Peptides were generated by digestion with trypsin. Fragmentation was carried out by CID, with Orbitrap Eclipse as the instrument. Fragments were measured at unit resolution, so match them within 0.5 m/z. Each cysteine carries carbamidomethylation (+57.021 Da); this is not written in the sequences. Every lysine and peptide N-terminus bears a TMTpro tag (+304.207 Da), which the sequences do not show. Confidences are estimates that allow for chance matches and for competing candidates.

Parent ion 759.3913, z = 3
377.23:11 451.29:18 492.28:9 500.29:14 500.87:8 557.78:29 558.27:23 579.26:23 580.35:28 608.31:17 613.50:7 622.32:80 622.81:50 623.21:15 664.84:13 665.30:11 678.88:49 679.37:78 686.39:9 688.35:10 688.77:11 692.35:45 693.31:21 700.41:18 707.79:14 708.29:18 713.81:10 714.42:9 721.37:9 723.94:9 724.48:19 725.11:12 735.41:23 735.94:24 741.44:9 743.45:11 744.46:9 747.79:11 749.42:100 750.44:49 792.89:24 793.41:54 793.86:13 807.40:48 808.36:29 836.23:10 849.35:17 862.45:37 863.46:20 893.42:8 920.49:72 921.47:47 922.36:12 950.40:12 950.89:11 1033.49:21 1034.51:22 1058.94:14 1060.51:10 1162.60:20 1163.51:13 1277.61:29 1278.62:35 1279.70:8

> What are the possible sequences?
EVTDLHDEILDLSDTTR
Posterior probability: 99%
Other possibilities: -

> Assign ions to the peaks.
377.23 y3, 492.28 y4, 579.26 y5, 692.35 y6, 807.40 y7, 920.49 y8, 1033.49 y9, 1162.60 y10, 1277.61 y11, 707.79 y12++, 749.42 b4, 862.45 b5, 500.29 b6++, 557.78 b7++, 622.32 b8++, 678.88 b9++, 735.41 b10++, 793.41 b11++, 849.35 b12++, 893.42 b13++, 950.40 b14++, 613.50 b8-H2O++, 721.37 a4, 693.31 y6 isotope, 750.44 b4 isotope, 808.36 y7 isotope, 863.46 b5 isotope, 921.47 y8 isotope, 1163.51 y10 isotope